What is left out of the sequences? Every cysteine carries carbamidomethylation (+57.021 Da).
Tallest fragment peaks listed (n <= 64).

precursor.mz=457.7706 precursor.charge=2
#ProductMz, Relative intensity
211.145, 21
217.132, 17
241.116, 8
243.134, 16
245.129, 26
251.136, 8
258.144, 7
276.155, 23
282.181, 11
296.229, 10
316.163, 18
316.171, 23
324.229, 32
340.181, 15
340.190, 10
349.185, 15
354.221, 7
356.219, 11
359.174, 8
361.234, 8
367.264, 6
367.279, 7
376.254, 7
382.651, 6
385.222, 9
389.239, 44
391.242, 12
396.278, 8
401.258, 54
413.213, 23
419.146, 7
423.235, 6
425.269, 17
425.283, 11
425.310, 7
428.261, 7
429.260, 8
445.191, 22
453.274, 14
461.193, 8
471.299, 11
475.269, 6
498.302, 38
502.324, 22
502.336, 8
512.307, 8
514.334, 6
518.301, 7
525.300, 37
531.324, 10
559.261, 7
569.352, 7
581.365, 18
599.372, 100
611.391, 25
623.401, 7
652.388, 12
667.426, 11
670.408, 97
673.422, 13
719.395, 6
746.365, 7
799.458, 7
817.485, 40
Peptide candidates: {"PFAPLLEK": "firm, 99%"}
Elemental formula: C45H71N9O11
Matched intensity: 50%
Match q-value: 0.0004
From protein: Large ribosomal subunit protein uL2 (rplB, P60424)
Position in protein: 29-36
Interpreted peaks:
y2	276.155
y3	389.239
y4	502.324
y5	599.372
y6	670.408
y7	817.485
b2	245.129
b3	316.163
b4	413.213
y2-H2O	258.144
y5-H2O	581.365
y7-H2O	799.458
a2	217.132
a4	385.222
int(PL)	211.145
int(LE)	243.134
int(APL)	282.181
int(PLL)	324.229
int(LLE)	356.219

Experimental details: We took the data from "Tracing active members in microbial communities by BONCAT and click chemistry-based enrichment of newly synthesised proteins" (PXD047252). The study covers Saccharomyces cerevisiae and Escherichia coli str. K-12 substr. W3110. The proteins underwent trypsin digestion. Data acquired on Bruker Daltonics timsTOF series.